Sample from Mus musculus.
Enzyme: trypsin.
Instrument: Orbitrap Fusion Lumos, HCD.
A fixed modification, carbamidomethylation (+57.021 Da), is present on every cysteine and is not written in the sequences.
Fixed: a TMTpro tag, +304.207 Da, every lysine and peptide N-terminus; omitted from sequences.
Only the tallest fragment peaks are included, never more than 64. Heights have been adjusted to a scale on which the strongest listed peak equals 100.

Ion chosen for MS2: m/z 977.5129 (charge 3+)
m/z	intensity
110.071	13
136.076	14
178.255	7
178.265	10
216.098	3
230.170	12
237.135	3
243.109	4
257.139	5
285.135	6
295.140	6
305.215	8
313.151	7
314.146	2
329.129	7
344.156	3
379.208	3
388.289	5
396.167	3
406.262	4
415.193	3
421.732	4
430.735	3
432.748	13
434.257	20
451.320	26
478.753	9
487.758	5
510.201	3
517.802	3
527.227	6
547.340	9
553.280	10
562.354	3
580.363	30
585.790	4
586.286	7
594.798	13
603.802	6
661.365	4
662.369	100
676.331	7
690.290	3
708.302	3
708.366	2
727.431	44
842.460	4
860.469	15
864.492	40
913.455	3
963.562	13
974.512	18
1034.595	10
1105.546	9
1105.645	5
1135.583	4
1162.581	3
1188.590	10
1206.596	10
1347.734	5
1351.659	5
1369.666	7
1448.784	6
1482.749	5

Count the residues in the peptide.
20 residues in total.

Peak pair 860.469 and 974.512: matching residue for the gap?
The gap comes to 114.043. The residue that fits is asparagine (N), residue mass 114.043.

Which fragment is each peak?
110.071  imm(H)
136.076  imm(Y)
216.098  int. TN
237.135  int. VH
243.109  int. NQ
257.139  int. HF-CO
285.135  int. HF
295.140  int. PTN-H2O
305.215  tag ion
313.151  int. PTN
314.146  int. NQA
344.156  int. TNQ
379.208  int. AAVH
406.262  a1
415.193  int. TNQA
432.748  y4++
434.257  b1
451.320  y1
510.201  int. NMTY
517.802  y6++
547.340  b2
562.354  y2-H2O
580.363  y2
662.369  b3
708.302  int. PTNMTY
727.431  y3
842.460  b5-H2O
860.469  b5
864.492  y4
963.562  y5
974.512  b6
1034.595  y6
1105.546  b7
1188.590  b8-H2O
1206.596  b8
1347.734  y9
1351.659  b9-H2O
1369.666  b9
1448.784  y10
1482.749  b10

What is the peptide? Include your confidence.
ELDPTNMTYITNQAAVHFEK
Assignment confidence: 0.99

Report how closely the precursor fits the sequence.
The deviation from the calculated m/z of 977.5120 is +0.9 ppm.